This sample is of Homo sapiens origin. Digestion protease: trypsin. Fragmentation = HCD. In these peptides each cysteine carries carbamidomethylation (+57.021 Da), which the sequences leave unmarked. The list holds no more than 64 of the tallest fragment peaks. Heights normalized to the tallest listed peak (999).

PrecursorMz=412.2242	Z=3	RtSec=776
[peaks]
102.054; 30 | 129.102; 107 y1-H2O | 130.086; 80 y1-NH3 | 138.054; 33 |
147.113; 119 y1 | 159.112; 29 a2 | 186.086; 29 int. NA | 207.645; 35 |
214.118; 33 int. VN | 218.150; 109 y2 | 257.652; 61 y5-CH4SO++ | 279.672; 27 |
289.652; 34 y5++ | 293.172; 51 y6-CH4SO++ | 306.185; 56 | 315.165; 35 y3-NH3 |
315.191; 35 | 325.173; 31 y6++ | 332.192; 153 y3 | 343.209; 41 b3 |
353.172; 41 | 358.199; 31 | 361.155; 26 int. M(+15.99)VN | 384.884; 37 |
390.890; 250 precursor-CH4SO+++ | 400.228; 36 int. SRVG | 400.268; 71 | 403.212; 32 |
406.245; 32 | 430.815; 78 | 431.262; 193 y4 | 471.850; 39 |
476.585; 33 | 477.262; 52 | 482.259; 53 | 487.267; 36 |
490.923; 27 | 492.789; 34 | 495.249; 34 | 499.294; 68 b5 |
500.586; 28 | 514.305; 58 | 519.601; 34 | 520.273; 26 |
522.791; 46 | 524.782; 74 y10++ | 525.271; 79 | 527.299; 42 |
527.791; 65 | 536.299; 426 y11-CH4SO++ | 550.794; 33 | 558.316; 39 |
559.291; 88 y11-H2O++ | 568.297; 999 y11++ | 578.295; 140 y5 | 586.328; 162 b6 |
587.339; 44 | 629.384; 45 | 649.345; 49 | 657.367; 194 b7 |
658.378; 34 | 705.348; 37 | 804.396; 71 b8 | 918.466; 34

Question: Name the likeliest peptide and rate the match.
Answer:
- VSRVGSAM(+15.99)VNAK: secure, 99%